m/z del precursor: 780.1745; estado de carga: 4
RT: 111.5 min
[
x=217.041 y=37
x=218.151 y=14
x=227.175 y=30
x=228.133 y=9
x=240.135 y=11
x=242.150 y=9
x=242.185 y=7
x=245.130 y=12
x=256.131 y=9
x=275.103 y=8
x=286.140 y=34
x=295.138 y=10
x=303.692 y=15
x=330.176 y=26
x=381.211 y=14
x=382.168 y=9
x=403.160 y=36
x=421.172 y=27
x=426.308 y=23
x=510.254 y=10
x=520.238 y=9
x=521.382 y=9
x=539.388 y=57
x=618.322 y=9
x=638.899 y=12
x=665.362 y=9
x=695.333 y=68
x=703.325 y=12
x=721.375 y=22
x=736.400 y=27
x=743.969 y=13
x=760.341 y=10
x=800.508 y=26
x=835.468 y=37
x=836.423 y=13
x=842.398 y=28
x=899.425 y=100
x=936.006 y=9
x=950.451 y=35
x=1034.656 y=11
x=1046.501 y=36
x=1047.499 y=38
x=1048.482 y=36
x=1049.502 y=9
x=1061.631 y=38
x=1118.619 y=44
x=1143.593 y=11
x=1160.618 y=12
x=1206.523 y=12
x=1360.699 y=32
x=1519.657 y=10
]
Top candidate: LALKLPGLDLKNPIIPASGC[+57.0215]FGFGQEYAK - almost certain, 99%
Molecular formula: C145H229N35O39S; Calculated mass: 3116.6733 Da; Error: -1.4 ppm; Matched intensity: 50%; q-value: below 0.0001; Protein match: Dihydroorotate dehydrogenase (pyrDB, Q8DTV0); Residues: 5-33
Peak assignments:
[
x=217.041 y=37 [n/a]
x=218.151 y=14 [y2]
x=227.175 y=30 [n/a]
x=228.133 y=9 [n/a]
x=240.135 y=11 [n/a]
x=242.150 y=9 [n/a]
x=242.185 y=7 [n/a]
x=245.130 y=12 [n/a]
x=256.131 y=9 [internal-PAS]
x=275.103 y=8 [n/a]
x=286.140 y=34 [internal-GLD]
x=295.138 y=10 [n/a]
x=303.692 y=15 [n/a]
x=330.176 y=26 [n/a]
x=381.211 y=14 [y3]
x=382.168 y=9 [n/a]
x=403.160 y=36 [internal-QEY-H2O]
x=421.172 y=27 [internal-QEY]
x=426.308 y=23 [b4]
x=510.254 y=10 [y4]
x=520.238 y=9 [n/a]
x=521.382 y=9 [b5-H2O]
x=539.388 y=57 [b5]
x=618.322 y=9 [n/a]
x=638.899 y=12 [b12++]
x=665.362 y=9 [n/a]
x=695.333 y=68 [y6]
x=703.325 y=12 [n/a]
x=721.375 y=22 [n/a]
x=736.400 y=27 [n/a]
x=743.969 y=13 [b14++]
x=760.341 y=10 [n/a]
x=800.508 y=26 [b15++]
x=835.468 y=37 [n/a]
x=836.423 y=13 [n/a]
x=842.398 y=28 [y7]
x=899.425 y=100 [y8]
x=936.006 y=9 [n/a]
x=950.451 y=35 [n/a]
x=1034.656 y=11 [b10]
x=1046.501 y=36 [y9]
x=1047.499 y=38 [y9 isotope]
x=1048.482 y=36 [n/a]
x=1049.502 y=9 [n/a]
x=1061.631 y=38 [n/a]
x=1118.619 y=44 [n/a]
x=1143.593 y=11 [n/a]
x=1160.618 y=12 [n/a]
x=1206.523 y=12 [y10]
x=1360.699 y=32 [n/a]
x=1519.657 y=10 [n/a]
]

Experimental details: Sample: Streptococcus mutans serotype C. Digestion of the proteins employed trypsin. Mass spectrometer: Q Exactive HF.